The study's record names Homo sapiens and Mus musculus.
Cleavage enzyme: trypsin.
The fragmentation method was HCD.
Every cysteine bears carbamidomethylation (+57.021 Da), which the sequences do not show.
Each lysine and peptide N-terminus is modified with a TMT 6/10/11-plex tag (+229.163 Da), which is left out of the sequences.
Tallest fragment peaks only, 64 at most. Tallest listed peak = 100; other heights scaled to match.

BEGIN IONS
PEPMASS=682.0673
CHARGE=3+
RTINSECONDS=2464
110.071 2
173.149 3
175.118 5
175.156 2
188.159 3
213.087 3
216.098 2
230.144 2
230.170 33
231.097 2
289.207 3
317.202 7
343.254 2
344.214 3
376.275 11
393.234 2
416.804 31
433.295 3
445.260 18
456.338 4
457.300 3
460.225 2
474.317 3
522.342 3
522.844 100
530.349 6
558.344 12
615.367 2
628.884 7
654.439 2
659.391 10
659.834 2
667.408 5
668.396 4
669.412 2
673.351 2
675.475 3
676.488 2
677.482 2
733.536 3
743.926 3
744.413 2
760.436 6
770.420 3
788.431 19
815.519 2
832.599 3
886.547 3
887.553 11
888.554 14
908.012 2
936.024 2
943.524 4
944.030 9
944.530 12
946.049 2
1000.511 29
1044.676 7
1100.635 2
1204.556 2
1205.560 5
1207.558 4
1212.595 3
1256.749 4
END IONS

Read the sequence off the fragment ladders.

For the precursor at m/z 682.0673 in charge state 3+, the neutral mass is 2043.180 Da.

y series (read from the C-terminus; start 19.018, water plus a proton):
y1 376.275: +357.257 = K(+229.16)
y2 733.536: +357.261 = K(+229.16)
y3 832.599: +99.063 = V
y5 1044.676: +212.077 = a gap consistent with D + P
y7 1256.749: +212.073 = a gap consistent with D + P
What remains between the final y ion and the whole peptide (MH+)? 787.44 = an open gap

b-ion series, N-terminus onward, starting at 1.007 (a proton):
b1 317.202: +316.195 = S with the terminal +229.16
b2 445.260: +128.058 = Q
b3 558.344: +113.084 = L/I
b4 659.391: +101.047 = T
b5 788.431: +129.040 = E
b7 1000.511: +212.080 = a gap consistent with D + P
b9 1212.595: +212.084 = a gap consistent with D + P
Final b -> MH+ less water: 813.58 = an open gap

These singly charged ions give only part of the sequence: SQLTE[gap 212.080][gap 212.084]VKK. Read L as L or I.

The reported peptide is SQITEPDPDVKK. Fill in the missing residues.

PD weighs 212.080, for the gap of 212.080.
PD weighs 212.080, for the gap of 212.084.
Calculated mass 2043.182 Da; observed 2043.180 Da.

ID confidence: 0.99
Interpreted peaks:
213.087  internal PD
230.170  whole tag
231.097  internal TE
289.207  a1
317.202  b1
376.275  y1
416.804  y3²⁺
445.260  b2
474.317  y4²⁺
522.844  y5²⁺
530.349  a3
558.344  b3
628.884  y7²⁺
659.391  b4
669.412  internal PDVK
733.536  y2
743.926  y9²⁺
760.436  a5
770.420  b5-H2O
788.431  b5
832.599  y3
1000.511  b7
1044.676  y5
1212.595  b9
1256.749  y7